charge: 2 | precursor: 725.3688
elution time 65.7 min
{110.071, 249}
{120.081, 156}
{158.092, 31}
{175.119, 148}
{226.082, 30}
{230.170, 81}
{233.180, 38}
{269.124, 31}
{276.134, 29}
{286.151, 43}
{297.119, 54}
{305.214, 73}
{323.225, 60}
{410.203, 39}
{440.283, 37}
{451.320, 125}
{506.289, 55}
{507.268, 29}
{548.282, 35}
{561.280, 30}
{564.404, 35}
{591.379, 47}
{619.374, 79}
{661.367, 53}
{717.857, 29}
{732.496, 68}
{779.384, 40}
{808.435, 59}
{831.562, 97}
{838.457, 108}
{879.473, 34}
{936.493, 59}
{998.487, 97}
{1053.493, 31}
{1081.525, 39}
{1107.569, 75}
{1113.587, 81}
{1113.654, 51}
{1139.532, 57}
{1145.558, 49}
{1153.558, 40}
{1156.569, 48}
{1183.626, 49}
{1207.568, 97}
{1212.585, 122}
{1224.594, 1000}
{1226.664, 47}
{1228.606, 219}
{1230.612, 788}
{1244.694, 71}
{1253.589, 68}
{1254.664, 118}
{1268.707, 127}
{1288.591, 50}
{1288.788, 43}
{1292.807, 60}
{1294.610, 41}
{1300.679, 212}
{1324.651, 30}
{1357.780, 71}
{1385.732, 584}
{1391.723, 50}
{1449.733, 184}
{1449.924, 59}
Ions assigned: {"y1": 175.119, "y4": 507.268, "y7": 838.457, "y8": 998.487, "y1-NH3": 158.092, "y2-NH3": 286.151, "y5-NH3": 561.280, "b2-CH4SO": 548.282, "b3-CH4SO": 661.367, "b4-CH4SO": 808.435, "b5-CH4SO": 879.473, "b6-CH4SO": 936.493, "p": 1449.733, "imm F": 120.081, "whole tag": 305.214}
Best hit: (tmtpro)-M(ox)C(cam)LFAGFQR [fairly high, 90%]
Modifications: a TMTpro tag on the N-terminus, oxidation on M1 and carbamidomethylation on C2 | Elemental formula: C58[13C]7H101N15[15N]2O16S2 | Calculated monoisotopic mass: 1448.7229 Da | Error: +0.1 ppm | Matched intensity: 17% | Bond coverage: 4 of 8 | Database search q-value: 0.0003 | Measured neutral mass: 1448.723 Da

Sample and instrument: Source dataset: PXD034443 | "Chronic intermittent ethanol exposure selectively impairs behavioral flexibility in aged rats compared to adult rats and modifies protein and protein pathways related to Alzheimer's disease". This sample is of Rattus norvegicus origin. Sample conditions: material: hippocampus; time: young adult (8 weeks old at start); tmt mix: ethanol gavage and water gavage rats; fraction: 15. Proteolytic enzyme: trypsin. Acquisition instrument: Q Exactive HF.